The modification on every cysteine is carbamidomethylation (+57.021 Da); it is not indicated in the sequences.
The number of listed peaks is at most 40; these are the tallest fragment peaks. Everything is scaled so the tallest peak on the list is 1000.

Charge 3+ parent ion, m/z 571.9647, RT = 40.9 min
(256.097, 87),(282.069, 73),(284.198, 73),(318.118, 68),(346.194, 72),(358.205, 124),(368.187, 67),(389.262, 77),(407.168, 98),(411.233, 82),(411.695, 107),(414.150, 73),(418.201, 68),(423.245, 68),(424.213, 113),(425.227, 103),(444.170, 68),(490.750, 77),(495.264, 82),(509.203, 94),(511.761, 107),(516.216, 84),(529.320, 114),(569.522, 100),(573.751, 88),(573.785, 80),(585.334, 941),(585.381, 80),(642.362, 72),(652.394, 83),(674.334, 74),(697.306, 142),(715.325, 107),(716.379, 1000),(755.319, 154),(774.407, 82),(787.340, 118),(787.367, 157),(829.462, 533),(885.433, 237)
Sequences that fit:
1. EQALASDAVLMGAVGGPK: 45%
2. EQAIASDAVLMGAVGGPK: 45%
I/L variants: identical fragment masses.
Observed mass: 1712.872 Da
Fragment assignments, assuming the first:
284.198 int(AVL)
358.205 y4
424.213 b4-H2O
495.264 b5-H2O
585.334 y7
697.306 b7-H2O
715.325 b7
716.379 y8
829.462 y9
885.433 b9

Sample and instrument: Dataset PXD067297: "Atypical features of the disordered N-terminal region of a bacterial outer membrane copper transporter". The specimen is from Caulobacter vibrioides NA1000. Experimental condition: strain: NA1000; medium: PYE. The proteins underwent trypsin digestion. Note that the instrument was timsTOF Pro.